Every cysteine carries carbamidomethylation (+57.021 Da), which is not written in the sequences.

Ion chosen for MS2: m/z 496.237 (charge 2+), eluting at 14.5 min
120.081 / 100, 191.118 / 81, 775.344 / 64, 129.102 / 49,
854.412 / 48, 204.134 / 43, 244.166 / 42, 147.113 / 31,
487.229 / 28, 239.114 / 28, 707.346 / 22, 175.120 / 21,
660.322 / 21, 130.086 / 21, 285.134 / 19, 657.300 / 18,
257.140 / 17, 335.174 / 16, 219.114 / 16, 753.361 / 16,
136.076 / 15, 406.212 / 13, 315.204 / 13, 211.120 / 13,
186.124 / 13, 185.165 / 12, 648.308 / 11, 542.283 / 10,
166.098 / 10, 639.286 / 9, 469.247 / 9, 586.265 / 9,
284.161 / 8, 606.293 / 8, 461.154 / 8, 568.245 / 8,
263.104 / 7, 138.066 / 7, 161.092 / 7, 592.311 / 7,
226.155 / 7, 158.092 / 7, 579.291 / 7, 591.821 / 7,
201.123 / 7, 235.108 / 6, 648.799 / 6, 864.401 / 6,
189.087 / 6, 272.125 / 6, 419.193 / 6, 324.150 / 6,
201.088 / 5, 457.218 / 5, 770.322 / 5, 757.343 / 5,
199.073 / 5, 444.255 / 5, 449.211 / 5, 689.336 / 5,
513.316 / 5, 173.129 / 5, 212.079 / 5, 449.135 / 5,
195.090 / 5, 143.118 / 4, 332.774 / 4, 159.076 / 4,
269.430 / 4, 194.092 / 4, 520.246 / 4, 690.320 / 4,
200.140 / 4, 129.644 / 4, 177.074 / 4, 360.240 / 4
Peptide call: none found
Observed mass: 990.459 Da

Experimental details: Protein digestion was performed with trypsin. Analysis was carried out on Q Exactive HF.